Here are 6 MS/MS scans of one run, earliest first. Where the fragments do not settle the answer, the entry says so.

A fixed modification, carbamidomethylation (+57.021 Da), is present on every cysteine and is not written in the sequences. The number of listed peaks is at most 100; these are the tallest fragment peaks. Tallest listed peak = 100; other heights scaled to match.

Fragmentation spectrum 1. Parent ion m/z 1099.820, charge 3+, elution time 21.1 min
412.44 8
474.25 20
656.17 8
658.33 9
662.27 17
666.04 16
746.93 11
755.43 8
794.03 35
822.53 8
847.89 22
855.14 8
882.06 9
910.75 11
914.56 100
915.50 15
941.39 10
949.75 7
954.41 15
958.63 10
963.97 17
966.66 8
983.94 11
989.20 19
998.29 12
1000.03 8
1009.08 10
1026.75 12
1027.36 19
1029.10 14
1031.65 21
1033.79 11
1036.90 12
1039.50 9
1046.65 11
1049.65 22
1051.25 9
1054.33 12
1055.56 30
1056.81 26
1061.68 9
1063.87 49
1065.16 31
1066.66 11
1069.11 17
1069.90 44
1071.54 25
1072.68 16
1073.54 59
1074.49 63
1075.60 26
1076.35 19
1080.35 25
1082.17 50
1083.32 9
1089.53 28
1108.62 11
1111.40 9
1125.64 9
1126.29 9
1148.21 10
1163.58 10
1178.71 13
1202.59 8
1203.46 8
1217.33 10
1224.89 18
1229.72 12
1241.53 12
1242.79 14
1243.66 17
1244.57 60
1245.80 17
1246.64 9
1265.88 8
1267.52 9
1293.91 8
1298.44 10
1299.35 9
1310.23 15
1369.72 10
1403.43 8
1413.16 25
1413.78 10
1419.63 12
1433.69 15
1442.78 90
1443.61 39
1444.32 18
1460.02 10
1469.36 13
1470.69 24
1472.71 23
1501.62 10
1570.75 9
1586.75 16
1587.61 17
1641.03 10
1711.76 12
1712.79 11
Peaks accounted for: 474.25 -> y4, 662.27 -> y6 +GM, 1073.54 -> y10, 1586.75 -> y16, 794.03 -> y16++, 914.56 -> y19++ +P[+15.9949]GA, 949.75 -> y20++ +A, 1029.10 -> y22++ +TG, 1442.78 -> y31++, 1241.53 -> b14, 1470.69 -> b17 +TGA, 1711.76 -> b20 +P[+15.9949]GA, 1055.56 -> y10-H2O, 941.39 -> b11 or b22++, 1469.36 -> b33++ or y32-H2O++, 1587.61 -> y16 iso1, 1712.79 -> b20 iso1
Likeliest peptide: GNNGAP[+15.9949]GNDGAKGDTGAP[+15.9949]GAP[+15.9949]GSQGAP[+15.9949]GLQGMP[+15.9949]GER, probability 0.35; or other, probability 0.65

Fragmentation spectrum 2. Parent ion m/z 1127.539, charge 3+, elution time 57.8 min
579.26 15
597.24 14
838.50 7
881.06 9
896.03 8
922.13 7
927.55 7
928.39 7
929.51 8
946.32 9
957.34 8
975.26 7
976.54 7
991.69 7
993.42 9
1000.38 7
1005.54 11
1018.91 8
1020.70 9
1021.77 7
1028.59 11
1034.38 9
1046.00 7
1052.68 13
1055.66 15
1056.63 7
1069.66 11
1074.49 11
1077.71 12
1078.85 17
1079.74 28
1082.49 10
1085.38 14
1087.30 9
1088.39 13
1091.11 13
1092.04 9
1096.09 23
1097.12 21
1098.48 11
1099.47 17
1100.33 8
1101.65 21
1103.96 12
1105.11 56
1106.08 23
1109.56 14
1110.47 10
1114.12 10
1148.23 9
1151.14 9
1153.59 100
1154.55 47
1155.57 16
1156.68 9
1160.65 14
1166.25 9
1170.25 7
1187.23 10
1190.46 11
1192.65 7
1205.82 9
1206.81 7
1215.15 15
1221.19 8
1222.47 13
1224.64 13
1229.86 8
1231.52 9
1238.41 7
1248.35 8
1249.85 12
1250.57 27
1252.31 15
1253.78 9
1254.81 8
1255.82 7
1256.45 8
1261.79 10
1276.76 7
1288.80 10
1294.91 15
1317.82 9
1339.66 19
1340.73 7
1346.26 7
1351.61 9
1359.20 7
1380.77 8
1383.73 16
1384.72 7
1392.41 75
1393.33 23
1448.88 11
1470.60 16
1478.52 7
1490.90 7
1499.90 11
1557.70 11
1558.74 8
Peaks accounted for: 957.34 -> y9, 1153.59 -> y11 +PV, 1339.66 -> y13 +SV, 1470.60 -> y14 +M, 1557.70 -> y15 +S, 1079.74 -> y20++, 1229.86 -> y23++ +QGD, 1392.41 -> y26++ +PVE, 1448.88 -> y27++ +L, 597.24 -> b6, 1222.47 -> b12, 838.50 -> b16++, 1114.12 -> b21++, 1276.76 -> b24++ +PVE, 579.26 -> b6-H2O, 1105.11 -> b21-H2O++, 1154.55 -> y11 iso1, 1340.73 -> y13 iso1, 1558.74 -> y15 iso1
Likeliest peptide: SGTHTLPVEQGDMQGHFSMSVPVESDIAPVAR as its M+1 isotope, probability 0.70; or SGTHTLPVEQGDMQ[+0.9840]GHFSMSVPVESDIAPVAR, probability 0.10; or other, probability 0.20

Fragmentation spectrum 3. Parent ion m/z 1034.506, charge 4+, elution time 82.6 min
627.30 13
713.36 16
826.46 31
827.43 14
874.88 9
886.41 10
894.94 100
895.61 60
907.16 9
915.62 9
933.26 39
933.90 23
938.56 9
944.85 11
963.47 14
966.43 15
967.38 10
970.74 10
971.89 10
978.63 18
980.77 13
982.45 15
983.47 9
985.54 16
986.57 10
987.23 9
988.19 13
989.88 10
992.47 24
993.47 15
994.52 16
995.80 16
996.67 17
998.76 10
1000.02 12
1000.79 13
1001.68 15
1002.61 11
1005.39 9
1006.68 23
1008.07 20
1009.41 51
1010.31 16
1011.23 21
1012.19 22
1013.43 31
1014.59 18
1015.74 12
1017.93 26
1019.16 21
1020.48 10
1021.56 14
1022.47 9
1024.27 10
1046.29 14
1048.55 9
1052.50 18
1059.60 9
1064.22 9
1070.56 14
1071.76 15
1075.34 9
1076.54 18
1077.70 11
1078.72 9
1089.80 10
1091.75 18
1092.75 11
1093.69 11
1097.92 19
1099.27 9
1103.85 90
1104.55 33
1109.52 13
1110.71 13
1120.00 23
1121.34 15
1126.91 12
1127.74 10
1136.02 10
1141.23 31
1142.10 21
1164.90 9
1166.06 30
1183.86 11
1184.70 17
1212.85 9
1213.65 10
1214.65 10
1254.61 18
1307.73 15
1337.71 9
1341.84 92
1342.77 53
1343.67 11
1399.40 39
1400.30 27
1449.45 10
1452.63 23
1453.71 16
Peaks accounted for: 1091.75 -> y20++, 1341.84 -> y25++, 894.94 -> y25+++, 1399.40 -> y26++ +D, 933.26 -> y26+++, 1009.41 -> y28+++ +EV, 1103.85 -> y31+++ +PSV, 1141.23 -> y32+++ +L, 713.36 -> b6, 826.46 -> b7 +L, 1109.52 -> b10 +PSV, 1337.71 -> b12 +EV, 1452.63 -> b13 +D, 1076.54 -> b20++, 827.43 -> b7 iso1, 1453.71 -> b13 iso1
Likeliest peptide: QVQDLELPSVEVDPCGDAQAAAEGAVLGLYEYDDLKQK as its M+1 isotope, probability 0.65; or other, probability 0.35

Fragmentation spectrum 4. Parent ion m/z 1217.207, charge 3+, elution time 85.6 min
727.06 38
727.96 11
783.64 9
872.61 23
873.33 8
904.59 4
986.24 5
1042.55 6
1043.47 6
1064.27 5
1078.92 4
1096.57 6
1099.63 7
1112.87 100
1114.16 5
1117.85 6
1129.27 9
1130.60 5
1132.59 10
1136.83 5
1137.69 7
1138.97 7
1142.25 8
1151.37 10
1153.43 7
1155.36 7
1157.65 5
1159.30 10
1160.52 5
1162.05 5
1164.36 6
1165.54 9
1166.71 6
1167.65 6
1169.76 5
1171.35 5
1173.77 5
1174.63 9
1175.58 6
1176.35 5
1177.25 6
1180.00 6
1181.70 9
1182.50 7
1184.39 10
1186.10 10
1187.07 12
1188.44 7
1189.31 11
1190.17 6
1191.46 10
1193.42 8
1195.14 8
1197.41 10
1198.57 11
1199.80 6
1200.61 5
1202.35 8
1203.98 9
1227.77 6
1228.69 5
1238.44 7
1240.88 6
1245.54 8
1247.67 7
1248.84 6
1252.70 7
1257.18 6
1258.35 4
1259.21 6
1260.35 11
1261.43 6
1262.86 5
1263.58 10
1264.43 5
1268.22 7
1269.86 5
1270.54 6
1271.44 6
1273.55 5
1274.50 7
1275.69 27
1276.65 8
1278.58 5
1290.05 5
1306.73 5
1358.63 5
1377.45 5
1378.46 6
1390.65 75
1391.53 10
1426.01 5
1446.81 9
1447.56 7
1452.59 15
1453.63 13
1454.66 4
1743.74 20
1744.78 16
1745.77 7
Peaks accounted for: 1452.59 -> y13, 727.06 -> y13++, 783.64 -> y14++ +I, 1043.47 -> y18++, 1186.10 -> y21++ +VDA, 1064.27 -> b9, 1278.58 -> b11 +DV, 1275.69 -> b22++, 1260.35 -> b11-H2O, 1151.37 -> a10, 1261.43 -> b11-H2O iso1, 1453.63 -> y13 iso1
Likeliest peptide: ALMDEEDMEDVVDADEYLIPQQGFFNSPSTSR as its M+1 isotope, probability 0.90
Formula: C156H234N38O59S2
Bond coverage: 6 of 31
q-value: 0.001
Species: Mus musculus

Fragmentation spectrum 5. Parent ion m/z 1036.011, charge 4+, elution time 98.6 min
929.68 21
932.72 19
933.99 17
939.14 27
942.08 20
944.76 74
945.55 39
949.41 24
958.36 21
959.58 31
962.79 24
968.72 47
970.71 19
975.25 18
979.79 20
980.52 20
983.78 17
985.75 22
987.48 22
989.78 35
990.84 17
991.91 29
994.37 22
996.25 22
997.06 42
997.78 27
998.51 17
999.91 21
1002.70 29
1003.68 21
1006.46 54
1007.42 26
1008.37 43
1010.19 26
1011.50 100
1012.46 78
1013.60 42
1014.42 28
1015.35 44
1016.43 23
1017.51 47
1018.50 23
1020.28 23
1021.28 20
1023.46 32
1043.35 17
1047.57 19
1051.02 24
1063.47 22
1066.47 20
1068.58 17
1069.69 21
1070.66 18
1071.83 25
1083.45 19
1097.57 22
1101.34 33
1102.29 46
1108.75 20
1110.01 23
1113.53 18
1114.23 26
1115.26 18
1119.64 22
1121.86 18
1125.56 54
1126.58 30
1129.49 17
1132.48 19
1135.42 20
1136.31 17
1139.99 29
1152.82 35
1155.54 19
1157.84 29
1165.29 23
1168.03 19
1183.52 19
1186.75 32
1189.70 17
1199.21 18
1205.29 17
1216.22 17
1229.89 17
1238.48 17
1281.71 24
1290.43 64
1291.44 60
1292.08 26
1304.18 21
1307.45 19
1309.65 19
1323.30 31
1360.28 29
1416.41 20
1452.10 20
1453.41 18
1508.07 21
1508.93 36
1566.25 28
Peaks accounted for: 1011.50 -> y9, 1125.56 -> y10 +N, 1309.65 -> y12 +AL, 1017.51 -> b9, 1416.41 -> b24++, 944.76 -> b24+++, 1008.37 -> b18++ or y26+++, 1012.46 -> y9 iso1, 1018.50 -> b9 iso1, 1126.58 -> y10 iso1
Likeliest peptide: GMQYSHSIITNLLYHVTGWTDWNLALNPEGGPNWVR as its M+1 isotope, probability 0.70; or GMQYSHSIITNLLYHVTGWTDWN[+0.9840]LALNPEGGPNWVR, probability 0.05; or other, probability 0.25

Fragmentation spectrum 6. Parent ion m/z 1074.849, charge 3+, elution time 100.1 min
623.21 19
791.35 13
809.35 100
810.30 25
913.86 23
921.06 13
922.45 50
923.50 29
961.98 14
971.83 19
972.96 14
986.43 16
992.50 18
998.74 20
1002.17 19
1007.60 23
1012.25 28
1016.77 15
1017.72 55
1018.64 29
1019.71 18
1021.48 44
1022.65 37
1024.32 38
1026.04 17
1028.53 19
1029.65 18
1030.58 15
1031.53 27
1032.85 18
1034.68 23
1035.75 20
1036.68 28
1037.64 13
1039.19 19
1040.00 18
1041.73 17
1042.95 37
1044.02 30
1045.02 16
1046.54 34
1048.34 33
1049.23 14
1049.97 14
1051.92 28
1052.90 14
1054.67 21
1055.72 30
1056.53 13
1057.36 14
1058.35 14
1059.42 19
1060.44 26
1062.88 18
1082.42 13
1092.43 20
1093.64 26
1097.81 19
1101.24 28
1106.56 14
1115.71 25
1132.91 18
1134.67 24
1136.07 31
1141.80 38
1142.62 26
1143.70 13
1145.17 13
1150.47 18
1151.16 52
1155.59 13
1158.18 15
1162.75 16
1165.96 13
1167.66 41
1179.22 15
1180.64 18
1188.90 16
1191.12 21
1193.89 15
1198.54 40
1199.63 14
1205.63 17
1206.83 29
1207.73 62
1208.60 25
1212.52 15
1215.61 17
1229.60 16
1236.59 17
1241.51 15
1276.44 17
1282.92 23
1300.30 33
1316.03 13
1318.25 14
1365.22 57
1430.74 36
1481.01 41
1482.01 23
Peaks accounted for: 623.21 -> y5, 809.35 -> y6 +W, 922.45 -> y7 +L, 1021.48 -> y8 +V, 1134.67 -> y9 +L, 1205.63 -> y10 +A, 1151.16 -> b20++, 1207.73 -> b21++ +L, 1365.22 -> b23++ +WE, 1430.74 -> b24++ +M, 1481.01 -> b25++ +T, 810.30 -> y6 iso1, 923.50 -> y7 iso1, 1022.65 -> y8 iso1
Likeliest peptide: MN[+0.9840]LENVESFKQTDVYSMALVLWEMTSR, probability 0.35; or MNLEN[+0.9840]VESFKQTDVYSMALVLWEMTSR, probability 0.25; or MNLENVESFKQ[+0.9840]TDVYSMALVLWEMTSR, probability 0.10; or MNLENVESFKQTDVYSMALVLWEMTSR as its M+1 isotope, probability 0.05; or other, probability 0.25

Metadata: The sample derives from Mus musculus. Experimental condition: material: pulmonary artery smooth muscle cells; treatment: hypoxia. Proteolysis was carried out with trypsin. MS instrument: Orbitrap Fusion ETD. The fragment scans are low resolution (about ±0.5 m/z).